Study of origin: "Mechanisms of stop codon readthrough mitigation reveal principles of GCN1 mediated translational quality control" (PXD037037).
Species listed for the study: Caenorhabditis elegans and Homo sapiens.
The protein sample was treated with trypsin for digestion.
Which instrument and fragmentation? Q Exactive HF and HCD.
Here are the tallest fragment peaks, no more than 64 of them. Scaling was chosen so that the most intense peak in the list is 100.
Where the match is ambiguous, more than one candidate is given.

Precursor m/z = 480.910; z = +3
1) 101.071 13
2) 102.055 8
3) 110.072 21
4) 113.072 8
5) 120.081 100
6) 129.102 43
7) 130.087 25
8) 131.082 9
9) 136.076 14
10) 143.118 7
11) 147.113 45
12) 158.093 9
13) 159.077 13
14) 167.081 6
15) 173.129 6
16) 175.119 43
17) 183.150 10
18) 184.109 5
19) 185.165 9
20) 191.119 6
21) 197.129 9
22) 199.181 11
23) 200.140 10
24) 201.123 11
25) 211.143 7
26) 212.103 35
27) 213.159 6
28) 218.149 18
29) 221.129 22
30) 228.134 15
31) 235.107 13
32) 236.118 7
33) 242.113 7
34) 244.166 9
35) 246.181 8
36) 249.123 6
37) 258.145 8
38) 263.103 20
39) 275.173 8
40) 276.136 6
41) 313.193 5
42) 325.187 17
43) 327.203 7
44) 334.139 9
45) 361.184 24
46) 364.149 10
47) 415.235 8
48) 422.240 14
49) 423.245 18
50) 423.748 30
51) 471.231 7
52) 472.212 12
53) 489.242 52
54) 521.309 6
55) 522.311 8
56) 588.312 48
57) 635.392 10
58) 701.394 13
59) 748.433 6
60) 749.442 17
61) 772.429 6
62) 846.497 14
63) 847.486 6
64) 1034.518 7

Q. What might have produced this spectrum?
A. {"GTTFDFAIVQADR": "very high"}

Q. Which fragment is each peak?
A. 101.071 (imm(Q)) | 120.081 (imm(F)) | 131.082 (a2) | 158.093 (y1-NH3) | 159.077 (b2) | 175.119 (y1) | 236.118 (y4-H2O^2) | 242.113 (b3-H2O) | 334.139 (int. DFA) | 361.184 (y3) | 364.149 (int. TFD) | 471.231 (y4-H2O) | 472.212 (y4-NH3) | 489.242 (y4) | 588.312 (y5) | 701.394 (y6) | 772.429 (y7) | 1034.518 (y9)

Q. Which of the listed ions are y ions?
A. y1, y3, y4, y5, y6, y7 and y9.